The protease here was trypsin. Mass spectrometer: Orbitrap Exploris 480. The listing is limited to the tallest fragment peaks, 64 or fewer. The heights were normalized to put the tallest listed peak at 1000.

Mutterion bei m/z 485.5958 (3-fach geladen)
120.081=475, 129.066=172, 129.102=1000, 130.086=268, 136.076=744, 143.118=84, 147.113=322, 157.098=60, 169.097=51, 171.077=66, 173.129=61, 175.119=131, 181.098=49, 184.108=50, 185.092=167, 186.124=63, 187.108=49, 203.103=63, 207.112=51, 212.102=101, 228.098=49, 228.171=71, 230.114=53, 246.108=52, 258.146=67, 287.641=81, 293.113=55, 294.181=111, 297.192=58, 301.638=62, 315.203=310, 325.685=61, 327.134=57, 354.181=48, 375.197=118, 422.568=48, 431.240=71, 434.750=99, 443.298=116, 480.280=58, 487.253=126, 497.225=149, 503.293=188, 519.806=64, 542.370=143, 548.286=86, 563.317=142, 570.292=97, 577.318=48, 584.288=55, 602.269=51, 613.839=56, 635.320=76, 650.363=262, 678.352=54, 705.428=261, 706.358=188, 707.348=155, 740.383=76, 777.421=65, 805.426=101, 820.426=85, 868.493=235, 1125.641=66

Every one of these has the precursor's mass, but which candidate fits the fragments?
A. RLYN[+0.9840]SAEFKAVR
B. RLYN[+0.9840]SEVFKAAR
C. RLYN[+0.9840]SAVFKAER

Candidate C: RLYN[+0.9840]SAVFKAER. Ion types: b and y; matched: 4 for A, 3 for B and 9 for C.

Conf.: 0.95
Ion assignments: 136.076 -> Y immonium | 120.081 -> F immonium | 650.363 -> y5 | 503.293 -> y4 | 706.358 -> b6 | 175.119 -> y1 | 375.197 -> y3 | 805.426 -> b7 | 548.286 -> b4 | 635.320 -> b5 | 258.146 -> int. SAV | 325.685 -> y5++ | 584.288 -> y10-H2O++